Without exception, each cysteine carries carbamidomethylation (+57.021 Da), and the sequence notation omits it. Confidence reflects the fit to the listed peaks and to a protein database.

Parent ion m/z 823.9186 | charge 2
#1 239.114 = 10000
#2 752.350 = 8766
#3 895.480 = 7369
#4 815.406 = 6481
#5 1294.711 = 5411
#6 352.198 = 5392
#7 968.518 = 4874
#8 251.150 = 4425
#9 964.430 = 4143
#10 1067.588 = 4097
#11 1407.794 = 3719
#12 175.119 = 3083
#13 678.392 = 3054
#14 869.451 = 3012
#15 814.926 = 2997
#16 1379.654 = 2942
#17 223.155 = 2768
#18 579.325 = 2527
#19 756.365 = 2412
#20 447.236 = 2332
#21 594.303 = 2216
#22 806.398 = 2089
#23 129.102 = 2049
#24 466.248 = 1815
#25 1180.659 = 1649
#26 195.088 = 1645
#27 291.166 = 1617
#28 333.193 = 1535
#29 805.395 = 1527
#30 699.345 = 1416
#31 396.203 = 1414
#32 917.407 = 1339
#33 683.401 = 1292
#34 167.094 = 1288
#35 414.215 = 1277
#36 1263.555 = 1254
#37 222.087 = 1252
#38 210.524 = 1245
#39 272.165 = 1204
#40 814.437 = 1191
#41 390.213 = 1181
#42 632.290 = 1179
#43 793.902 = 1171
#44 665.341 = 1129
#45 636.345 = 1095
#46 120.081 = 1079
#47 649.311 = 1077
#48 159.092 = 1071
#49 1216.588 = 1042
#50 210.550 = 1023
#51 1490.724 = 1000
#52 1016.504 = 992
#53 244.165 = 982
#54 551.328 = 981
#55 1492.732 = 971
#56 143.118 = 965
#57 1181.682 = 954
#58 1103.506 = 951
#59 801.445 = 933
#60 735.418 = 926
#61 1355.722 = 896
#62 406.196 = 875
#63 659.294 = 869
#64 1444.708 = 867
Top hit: HLYIRPDCGVGGFR
Match probability: 90%
Close rivals: none close
Chemical formula: C73H111N23O19S
Monoisotopic mass: 1645.8147 Da
Explained intensity: 33%
Bonds covered: 5 of 13
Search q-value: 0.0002
Source protein: Ribosomal protein RPS19 (TGGT1_212290, S7UVX4)
Location: 229-242
Taxon: Toxoplasma gondii
Neutral mass: 1645.823 Da
Peak labels: 120.081: immonium F, 175.119: y1, 223.155: a2, 251.150: b2, 396.203: b3-H2O, 414.215: b3, 683.401: b5, 752.350: y7, 815.406: precursor-NH3++, 895.480: b7, 964.430: y9, 1103.506: y10-NH3, 1216.588: y11-NH3, 1379.654: y12-NH3, 1492.732: y13-NH3

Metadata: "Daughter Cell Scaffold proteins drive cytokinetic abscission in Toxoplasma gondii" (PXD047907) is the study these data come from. This one is from Toxoplasma gondii GT1. The sample: material: tachyzoites. The enzyme used for digestion was trypsin. The instrument was Q Exactive.